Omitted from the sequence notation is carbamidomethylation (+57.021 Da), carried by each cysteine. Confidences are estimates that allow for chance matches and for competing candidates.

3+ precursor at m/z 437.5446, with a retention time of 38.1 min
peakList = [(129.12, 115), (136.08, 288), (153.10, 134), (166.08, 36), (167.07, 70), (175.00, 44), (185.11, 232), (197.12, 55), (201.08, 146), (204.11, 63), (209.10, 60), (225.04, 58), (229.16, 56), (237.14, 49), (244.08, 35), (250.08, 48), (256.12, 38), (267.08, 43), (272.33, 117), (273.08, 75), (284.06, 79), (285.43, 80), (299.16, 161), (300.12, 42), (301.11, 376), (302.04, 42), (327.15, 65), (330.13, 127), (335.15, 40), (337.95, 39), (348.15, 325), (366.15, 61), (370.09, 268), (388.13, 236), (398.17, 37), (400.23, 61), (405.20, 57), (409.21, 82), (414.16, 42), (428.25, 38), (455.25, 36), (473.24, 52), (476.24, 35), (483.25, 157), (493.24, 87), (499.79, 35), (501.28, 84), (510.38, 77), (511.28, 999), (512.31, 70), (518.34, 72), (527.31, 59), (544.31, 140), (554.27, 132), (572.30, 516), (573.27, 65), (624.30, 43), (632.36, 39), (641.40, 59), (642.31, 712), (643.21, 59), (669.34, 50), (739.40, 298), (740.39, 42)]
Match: YHSLAPMYYR[+10.0083]
Confidence: 99%
Calculated mass: 1309.6153 Da | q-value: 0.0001 | Order not shown by the fragments: Y1-H2
Ions assigned: 136.08 is Imm-Y; 185.11 is y1; 301.11 is b2; 330.13 is y2-H2O; 335.15 is b6++; 348.15 is y2; 370.09 is y5++ or b3-H2O; 388.13 is b3; 483.25 is b4-H2O; 493.24 is y3-H2O; 501.28 is b4; 511.28 is y3; 512.31 is y3 13C; 554.27 is b5-H2O; 572.30 is b5; 573.27 is b5 13C; 624.30 is y4-H2O; 642.31 is y4; 643.21 is y4 13C; 669.34 is b6; 739.40 is y5; 740.39 is y5 13C

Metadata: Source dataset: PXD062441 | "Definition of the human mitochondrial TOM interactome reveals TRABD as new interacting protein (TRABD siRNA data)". The sample comes from Homo sapiens. Conditions of this sample: strain: HEK293 Flp-In T-REx; material: whole cell lysate; medium: SILAC DMEM high glucose with 10% dialyzed FBS; time: 72 h after siRNA transfection; silac mix: TRABD siRNA versus non-targeting siRNA. The proteins underwent trypsin digestion. Note that the data were acquired on Orbitrap Ascend with HCD fragmentation. MS2 resolution: low (0.5 m/z tolerance).